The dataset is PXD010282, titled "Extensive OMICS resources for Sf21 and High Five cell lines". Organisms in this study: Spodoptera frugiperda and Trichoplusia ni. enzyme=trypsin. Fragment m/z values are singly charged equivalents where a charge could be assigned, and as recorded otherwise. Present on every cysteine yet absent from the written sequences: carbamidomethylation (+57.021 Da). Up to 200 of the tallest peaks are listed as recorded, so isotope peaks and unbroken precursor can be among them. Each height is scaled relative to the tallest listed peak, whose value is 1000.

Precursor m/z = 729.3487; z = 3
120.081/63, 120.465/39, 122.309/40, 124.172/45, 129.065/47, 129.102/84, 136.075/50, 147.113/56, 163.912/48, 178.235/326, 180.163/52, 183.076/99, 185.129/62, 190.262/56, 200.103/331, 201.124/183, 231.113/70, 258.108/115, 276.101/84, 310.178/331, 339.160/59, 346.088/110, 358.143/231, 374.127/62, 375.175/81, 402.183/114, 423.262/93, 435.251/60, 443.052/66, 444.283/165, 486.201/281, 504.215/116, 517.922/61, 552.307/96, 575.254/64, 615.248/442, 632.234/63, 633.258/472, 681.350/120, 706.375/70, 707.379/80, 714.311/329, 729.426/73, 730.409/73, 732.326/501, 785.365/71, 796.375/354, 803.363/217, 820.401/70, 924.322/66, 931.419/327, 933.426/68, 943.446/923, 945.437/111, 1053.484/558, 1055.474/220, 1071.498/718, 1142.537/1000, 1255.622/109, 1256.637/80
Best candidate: EVM(ox)QEVAQLAQFDEELYK, 99%
Formula: C96H148N22O34S; Calculated mass: 2185.0249 Da; Precursor error: -0.3 ppm; Matched intensity: 76%; Cleavages seen: 14 of 17; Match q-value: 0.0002; Measured neutral mass: 2185.024 Da
Identified fragments:
y1	147.113
y2	310.178
y3	423.262
y4	552.307
y5	681.350
y6	796.375
y7	943.446
y8	1071.498
y9	1142.537
y10	1255.622
b4	504.215
b5	633.258
b6	732.326
b7	803.363
b8	931.419
y1-H2O	129.102
y8-H2O	1053.484
b3-H2O	358.143
b4-H2O	486.201
b5-H2O	615.248
b6-H2O	714.311
b7-H2O	785.365
a2	201.124
LA internal	185.129
AQ internal	200.103
QE internal	258.108
M(ox)Q internal	276.101
imm F	120.081
imm Y	136.075